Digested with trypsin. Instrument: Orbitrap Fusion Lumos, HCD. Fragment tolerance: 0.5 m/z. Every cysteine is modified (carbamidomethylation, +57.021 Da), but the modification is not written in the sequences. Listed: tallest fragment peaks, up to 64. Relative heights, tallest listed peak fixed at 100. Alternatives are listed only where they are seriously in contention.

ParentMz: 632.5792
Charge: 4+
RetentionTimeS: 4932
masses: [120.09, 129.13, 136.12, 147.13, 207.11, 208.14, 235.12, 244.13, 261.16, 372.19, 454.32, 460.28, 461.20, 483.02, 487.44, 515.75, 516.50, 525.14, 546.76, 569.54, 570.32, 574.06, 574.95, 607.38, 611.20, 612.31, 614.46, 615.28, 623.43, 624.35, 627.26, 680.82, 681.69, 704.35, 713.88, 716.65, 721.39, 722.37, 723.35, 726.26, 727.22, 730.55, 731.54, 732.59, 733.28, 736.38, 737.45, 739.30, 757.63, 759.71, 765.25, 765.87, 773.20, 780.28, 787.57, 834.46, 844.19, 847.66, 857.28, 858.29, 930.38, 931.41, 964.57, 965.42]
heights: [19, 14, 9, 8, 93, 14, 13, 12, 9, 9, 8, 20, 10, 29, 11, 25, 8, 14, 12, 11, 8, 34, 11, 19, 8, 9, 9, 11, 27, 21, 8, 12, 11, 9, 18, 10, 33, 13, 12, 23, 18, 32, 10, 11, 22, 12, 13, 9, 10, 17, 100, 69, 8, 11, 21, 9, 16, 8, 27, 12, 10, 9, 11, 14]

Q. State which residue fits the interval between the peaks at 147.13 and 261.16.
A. The gap is 114.03, which matches asparagine (N), residue mass 114.04.

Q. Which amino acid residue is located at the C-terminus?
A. Lysine (K).

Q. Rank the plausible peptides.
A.
1. SFPGPLGKDDTHKVDVINFAQNK	99%

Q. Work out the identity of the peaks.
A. 120.09: Imm-F, 129.13: y1-H2O+, 147.13: y1+, 207.11: a2+, 235.12: b2+, 261.16: y2+, 460.28: y4+, 607.38: y5+, 704.35: y6-NH3+, 713.88: b20+++ or y19+++, 721.39: y6+, 722.37: y6+ M+1, 757.63: y13++, 765.25: y21+++, 834.46: y7+, 847.66: b16++, 965.42: y17++